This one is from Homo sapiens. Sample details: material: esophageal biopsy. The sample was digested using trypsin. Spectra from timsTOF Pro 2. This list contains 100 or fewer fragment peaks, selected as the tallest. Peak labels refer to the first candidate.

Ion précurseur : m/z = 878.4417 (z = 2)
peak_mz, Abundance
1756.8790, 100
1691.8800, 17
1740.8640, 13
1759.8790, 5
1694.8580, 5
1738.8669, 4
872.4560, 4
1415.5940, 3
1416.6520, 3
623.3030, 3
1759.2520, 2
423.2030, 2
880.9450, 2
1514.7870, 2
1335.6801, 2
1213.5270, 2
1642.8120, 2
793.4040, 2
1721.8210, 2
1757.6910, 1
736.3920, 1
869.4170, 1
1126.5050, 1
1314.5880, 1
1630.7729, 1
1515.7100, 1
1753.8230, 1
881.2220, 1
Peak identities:
- 623.3030: y5+
- 736.3920: y6+
- 1126.5050: y9+
- 1213.5270: y10+
- 1314.5880: y11+
- 1642.8120: y14+
Sequences that fit:
#1 IKVTTSQDM[+15.9949]LSIM[+15.9949]EK, probability 0.90
Modifications: oxidation on M9 and oxidation on M13
Monoisotopic mass: 1754.8794 Da
Error: -6.0 ppm
Matched intensity: 6%
Cleavages seen: 6 of 14
Taxon: Homo sapiens
Observed mass: 1754.869 Da
Order not fixed by the main ion series: K2-T4, Q7-M9, S11-K15